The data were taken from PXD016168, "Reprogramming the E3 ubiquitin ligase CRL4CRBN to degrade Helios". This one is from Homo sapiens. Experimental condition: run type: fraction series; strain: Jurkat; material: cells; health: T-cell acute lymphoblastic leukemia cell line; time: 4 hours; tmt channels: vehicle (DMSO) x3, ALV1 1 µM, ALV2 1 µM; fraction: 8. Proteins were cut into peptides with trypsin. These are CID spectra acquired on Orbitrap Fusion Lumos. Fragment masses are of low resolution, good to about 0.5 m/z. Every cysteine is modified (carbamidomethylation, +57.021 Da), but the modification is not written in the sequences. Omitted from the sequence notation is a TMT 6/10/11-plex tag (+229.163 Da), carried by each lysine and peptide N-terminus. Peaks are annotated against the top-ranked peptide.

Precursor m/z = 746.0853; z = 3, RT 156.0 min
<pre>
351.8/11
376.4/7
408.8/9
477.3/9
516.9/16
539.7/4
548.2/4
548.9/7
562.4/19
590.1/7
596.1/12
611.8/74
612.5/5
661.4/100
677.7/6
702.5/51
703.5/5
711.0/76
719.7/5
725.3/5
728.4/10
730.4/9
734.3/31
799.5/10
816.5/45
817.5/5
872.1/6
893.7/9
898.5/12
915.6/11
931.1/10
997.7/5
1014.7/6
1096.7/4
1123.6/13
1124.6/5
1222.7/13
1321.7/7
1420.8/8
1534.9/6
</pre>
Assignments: 351.8 y4^2, 376.4 y1, 408.8 y5^2, 477.3 y2, 562.4 b8^2, 611.8 b9^2, 661.4 b10^2, 702.5 y4, 703.5 y4 isotope, 711.0 b11^2, 799.5 y5-NH3, 816.5 y5, 817.5 y5 isotope, 898.5 y6-NH3, 915.6 y6, 997.7 y7-NH3, 1014.7 y7, 1096.7 y8-NH3, 1123.6 b8, 1124.6 b8 isotope, 1222.7 b9, 1321.7 b10, 1420.8 b11, 1534.9 b12
Sequence: FGTLTDCVVVVNPQTK (prob. 90%)
Modified residues: only the fixed ones
Error: +0.1 ppm
Bonds covered: 7 of 15
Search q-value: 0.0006
Species: Homo sapiens
Neutral mass: 2235.234 Da
Residues whose order the peaks leave open: F1-V8, P13-Q14